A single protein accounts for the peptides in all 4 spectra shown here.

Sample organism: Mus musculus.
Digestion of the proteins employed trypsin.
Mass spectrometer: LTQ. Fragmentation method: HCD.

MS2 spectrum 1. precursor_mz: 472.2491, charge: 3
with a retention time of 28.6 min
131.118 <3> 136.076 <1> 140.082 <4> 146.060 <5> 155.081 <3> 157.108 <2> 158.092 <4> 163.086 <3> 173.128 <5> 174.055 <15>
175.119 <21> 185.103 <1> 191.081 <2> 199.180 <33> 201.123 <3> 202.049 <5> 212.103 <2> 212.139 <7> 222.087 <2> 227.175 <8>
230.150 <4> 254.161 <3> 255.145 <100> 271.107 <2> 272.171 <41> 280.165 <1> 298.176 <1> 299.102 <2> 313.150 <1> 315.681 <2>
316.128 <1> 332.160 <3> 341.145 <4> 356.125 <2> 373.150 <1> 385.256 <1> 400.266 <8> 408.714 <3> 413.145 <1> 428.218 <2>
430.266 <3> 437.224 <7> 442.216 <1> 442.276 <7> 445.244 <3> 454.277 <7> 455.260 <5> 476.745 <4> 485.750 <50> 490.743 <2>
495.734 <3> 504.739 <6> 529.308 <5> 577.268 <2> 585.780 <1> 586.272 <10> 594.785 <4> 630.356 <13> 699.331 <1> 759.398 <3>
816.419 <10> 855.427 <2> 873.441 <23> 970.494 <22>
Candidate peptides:
1. IIW[+31.9898]PGGETEKPR - 90%
Assignments:
131.118 <3> [none] 136.076 <1> [none] 140.082 <4> [none] 146.060 <5> [none] 155.081 <3> [internal PG] 157.108 <2> [y1-H2O] 158.092 <4> [y1-NH3] 163.086 <3> [none] 173.128 <5> [none] 174.055 <15> [none]
175.119 <21> [y1] 185.103 <1> [none] 191.081 <2> [none] 199.180 <33> [a2] 201.123 <3> [none] 202.049 <5> [none] 212.103 <2> [internal PGG] 212.139 <7> [none] 222.087 <2> [none] 227.175 <8> [b2]
230.150 <4> [none] 254.161 <3> [y2-H2O] 255.145 <100> [y2-NH3] 271.107 <2> [none] 272.171 <41> [y2] 280.165 <1> [none] 298.176 <1> [none] 299.102 <2> [none] 313.150 <1> [none] 315.681 <2> [y5^2+]
316.128 <1> [internal W[+31.9898]P] 332.160 <3> [internal IW[+31.9898]] 341.145 <4> [internal PGGE] 356.125 <2> [none] 373.150 <1> [internal W[+31.9898]PG] 385.256 <1> [none] 400.266 <8> [y3] 408.714 <3> [y7^2+] 413.145 <1> [none] 428.218 <2> [y8-H2O^2+]
430.266 <3> [none] 437.224 <7> [y8^2+] 442.216 <1> [none] 442.276 <7> [none] 445.244 <3> [b3] 454.277 <7> [none] 455.260 <5> [none] 476.745 <4> [y9-H2O^2+] 485.750 <50> [y9^2+] 490.743 <2> [none]
495.734 <3> [none] 504.739 <6> [none] 529.308 <5> [y4] 577.268 <2> [none] 585.780 <1> [y10-H2O^2+] 586.272 <10> [y10-NH3^2+] 594.785 <4> [y10^2+] 630.356 <13> [y5] 699.331 <1> [none] 759.398 <3> [y6]
816.419 <10> [y7] 855.427 <2> [y8-H2O] 873.441 <23> [y8] 970.494 <22> [y9]

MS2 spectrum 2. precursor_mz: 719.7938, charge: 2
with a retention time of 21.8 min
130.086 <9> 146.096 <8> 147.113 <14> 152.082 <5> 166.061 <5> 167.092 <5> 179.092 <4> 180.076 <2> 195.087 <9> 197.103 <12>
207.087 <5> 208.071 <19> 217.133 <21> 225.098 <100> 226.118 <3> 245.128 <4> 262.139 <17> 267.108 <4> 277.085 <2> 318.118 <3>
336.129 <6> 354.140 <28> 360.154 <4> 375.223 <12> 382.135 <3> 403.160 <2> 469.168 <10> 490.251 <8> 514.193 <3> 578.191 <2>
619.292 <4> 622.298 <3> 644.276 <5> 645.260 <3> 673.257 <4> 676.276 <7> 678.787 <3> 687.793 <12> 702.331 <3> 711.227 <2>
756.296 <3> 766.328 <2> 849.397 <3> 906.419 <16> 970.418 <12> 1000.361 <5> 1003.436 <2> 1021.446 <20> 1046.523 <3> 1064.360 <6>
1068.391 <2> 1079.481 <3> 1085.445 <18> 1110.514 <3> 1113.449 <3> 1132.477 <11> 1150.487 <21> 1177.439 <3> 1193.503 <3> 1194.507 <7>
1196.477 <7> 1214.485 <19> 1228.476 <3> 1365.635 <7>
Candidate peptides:
1. SHEN[+0.9840]GFM[+15.9949]EDLDK - 99%
Assignments:
130.086 <9> [y1-NH3] 146.096 <8> [none] 147.113 <14> [y1] 152.082 <5> [none] 166.061 <5> [none] 167.092 <5> [none] 179.092 <4> [none] 180.076 <2> [none] 195.087 <9> [none] 197.103 <12> [a2]
207.087 <5> [b2-H2O] 208.071 <19> [none] 217.133 <21> [none] 225.098 <100> [b2] 226.118 <3> [none] 245.128 <4> [none] 262.139 <17> [y2] 267.108 <4> [internal HE] 277.085 <2> [internal M[+15.9949]E] 318.118 <3> [none]
336.129 <6> [b3-H2O] 354.140 <28> [b3] 360.154 <4> [none] 375.223 <12> [y3] 382.135 <3> [internal HEN[+0.9840]] 403.160 <2> [none] 469.168 <10> [b4] 490.251 <8> [y4] 514.193 <3> [none] 578.191 <2> [none]
619.292 <4> [y5] 622.298 <3> [none] 644.276 <5> [y11-CH4SO^2+] 645.260 <3> [a6] 673.257 <4> [b6] 676.276 <7> [y11^2+] 678.787 <3> [none] 687.793 <12> [precursor-CH4SO^2+] 702.331 <3> [y6-CH4SO] 711.227 <2> [none]
756.296 <3> [b7-CH4SO] 766.328 <2> [y6] 849.397 <3> [y7-CH4SO] 906.419 <16> [y8-CH4SO] 970.418 <12> [y8] 1000.361 <5> [b9-CH4SO] 1003.436 <2> [none] 1021.446 <20> [y9-CH4SO] 1046.523 <3> [none] 1064.360 <6> [b9]
1068.391 <2> [none] 1079.481 <3> [none] 1085.445 <18> [y9] 1110.514 <3> [none] 1113.449 <3> [b10-CH4SO] 1132.477 <11> [none] 1150.487 <21> [y10-CH4SO] 1177.439 <3> [b10] 1193.503 <3> [none] 1194.507 <7> [none]
1196.477 <7> [y10-H2O] 1214.485 <19> [y10] 1228.476 <3> [b11-CH4SO] 1365.635 <7> [none]

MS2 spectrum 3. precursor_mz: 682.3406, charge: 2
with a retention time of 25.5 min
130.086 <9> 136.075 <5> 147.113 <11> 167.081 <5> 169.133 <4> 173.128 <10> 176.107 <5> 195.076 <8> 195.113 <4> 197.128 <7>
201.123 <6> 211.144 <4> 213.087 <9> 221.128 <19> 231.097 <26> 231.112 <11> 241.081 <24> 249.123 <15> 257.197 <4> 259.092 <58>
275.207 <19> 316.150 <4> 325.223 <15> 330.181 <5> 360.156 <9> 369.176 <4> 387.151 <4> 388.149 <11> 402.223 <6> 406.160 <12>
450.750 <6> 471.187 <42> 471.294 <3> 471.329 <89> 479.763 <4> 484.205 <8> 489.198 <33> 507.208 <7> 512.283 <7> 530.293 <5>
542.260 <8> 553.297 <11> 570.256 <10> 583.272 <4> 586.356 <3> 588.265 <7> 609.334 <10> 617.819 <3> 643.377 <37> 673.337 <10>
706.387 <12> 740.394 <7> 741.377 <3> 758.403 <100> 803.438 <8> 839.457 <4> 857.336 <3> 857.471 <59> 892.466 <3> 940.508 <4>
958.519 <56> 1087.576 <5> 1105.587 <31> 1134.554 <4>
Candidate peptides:
1. EEFTVN[+0.9840]GDPVKK - 99%
Assignments:
130.086 <9> [y1-NH3] 136.075 <5> [none] 147.113 <11> [y1] 167.081 <5> [none] 169.133 <4> [internal PV-CO] 173.128 <10> [internal TV-CO] 176.107 <5> [none] 195.076 <8> [none] 195.113 <4> [none] 197.128 <7> [internal PV]
201.123 <6> [internal TV] 211.144 <4> [none] 213.087 <9> [internal DP] 221.128 <19> [internal FT-CO] 231.097 <26> [a2] 231.112 <11> [internal FT-H2O] 241.081 <24> [b2-H2O] 249.123 <15> [internal FT] 257.197 <4> [y2-H2O] 259.092 <58> [b2]
275.207 <19> [y2] 316.150 <4> [internal TVN[+0.9840]] 325.223 <15> [internal PVK] 330.181 <5> [none] 360.156 <9> [none] 369.176 <4> [internal GDPV] 387.151 <4> [internal VN[+0.9840]GD] 388.149 <11> [b3-H2O] 402.223 <6> [none] 406.160 <12> [b3]
450.750 <6> [none] 471.187 <42> [none] 471.294 <3> [none] 471.329 <89> [y4] 479.763 <4> [y9^2+] 484.205 <8> [none] 489.198 <33> [b4-H2O] 507.208 <7> [b4] 512.283 <7> [none] 530.293 <5> [none]
542.260 <8> [none] 553.297 <11> [y10^2+] 570.256 <10> [none] 583.272 <4> [none] 586.356 <3> [y5] 588.265 <7> [b5-H2O] 609.334 <10> [none] 617.819 <3> [y11^2+] 643.377 <37> [y6] 673.337 <10> [precursor-H2O^2+]
706.387 <12> [none] 740.394 <7> [y7-H2O] 741.377 <3> [y7-NH3] 758.403 <100> [y7] 803.438 <8> [none] 839.457 <4> [y8-H2O] 857.336 <3> [none] 857.471 <59> [y8] 892.466 <3> [none] 940.508 <4> [y9-H2O]
958.519 <56> [y9] 1087.576 <5> [y10-H2O] 1105.587 <31> [y10] 1134.554 <4> [none]

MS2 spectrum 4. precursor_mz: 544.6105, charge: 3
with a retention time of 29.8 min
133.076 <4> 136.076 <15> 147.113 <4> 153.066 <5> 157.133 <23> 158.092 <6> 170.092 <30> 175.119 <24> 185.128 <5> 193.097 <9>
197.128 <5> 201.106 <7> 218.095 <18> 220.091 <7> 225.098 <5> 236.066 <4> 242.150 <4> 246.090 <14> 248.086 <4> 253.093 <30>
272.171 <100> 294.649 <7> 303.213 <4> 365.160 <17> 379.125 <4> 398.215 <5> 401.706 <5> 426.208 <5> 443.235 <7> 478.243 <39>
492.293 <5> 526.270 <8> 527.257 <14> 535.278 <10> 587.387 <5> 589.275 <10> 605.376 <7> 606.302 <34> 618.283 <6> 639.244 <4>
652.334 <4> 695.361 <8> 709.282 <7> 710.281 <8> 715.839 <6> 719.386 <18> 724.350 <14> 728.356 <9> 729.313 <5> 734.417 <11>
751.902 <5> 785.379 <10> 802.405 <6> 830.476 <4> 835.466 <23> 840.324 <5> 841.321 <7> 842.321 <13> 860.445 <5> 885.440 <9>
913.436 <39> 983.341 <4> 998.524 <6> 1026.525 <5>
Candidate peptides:
1. AIEREEGQLQLCSR - 99%
Assignments:
133.076 <4> [none] 136.076 <15> [none] 147.113 <4> [none] 153.066 <5> [none] 157.133 <23> [a2] 158.092 <6> [y1-NH3] 170.092 <30> [none] 175.119 <24> [y1] 185.128 <5> [b2] 193.097 <9> [none]
197.128 <5> [none] 201.106 <7> [none] 218.095 <18> [none] 220.091 <7> [none] 225.098 <5> [none] 236.066 <4> [none] 242.150 <4> [none] 246.090 <14> [none] 248.086 <4> [none] 253.093 <30> [none]
272.171 <100> [none] 294.649 <7> [y5-H2O^2+] 303.213 <4> [none] 365.160 <17> [y3] 379.125 <4> [none] 398.215 <5> [none] 401.706 <5> [none] 426.208 <5> [none] 443.235 <7> [none] 478.243 <39> [y4]
492.293 <5> [none] 526.270 <8> [none] 527.257 <14> [none] 535.278 <10> [none] 587.387 <5> [none] 589.275 <10> [y5-NH3] 605.376 <7> [none] 606.302 <34> [y5] 618.283 <6> [none] 639.244 <4> [none]
652.334 <4> [none] 695.361 <8> [none] 709.282 <7> [none] 710.281 <8> [none] 715.839 <6> [y12-NH3^2+] 719.386 <18> [y6] 724.350 <14> [y12^2+] 728.356 <9> [b6] 729.313 <5> [none] 734.417 <11> [none]
751.902 <5> [none] 785.379 <10> [b7] 802.405 <6> [none] 830.476 <4> [none] 835.466 <23> [none] 840.324 <5> [none] 841.321 <7> [none] 842.321 <13> [none] 860.445 <5> [none] 885.440 <9> [a8]
913.436 <39> [b8] 983.341 <4> [none] 998.524 <6> [a9] 1026.525 <5> [b9]

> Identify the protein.
Glutamate receptor ionotropic, NMDA 1 (Grin1, P35438).

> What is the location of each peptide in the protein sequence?
IIWPGGETEKPR (379-390), EEFTVNGDPVKK (422-433), SHENGFMEDLDK (779-790), AIEREEGQLQLCSR (921-934).

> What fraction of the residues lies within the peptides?
In residues: 50 of 938, or 5%.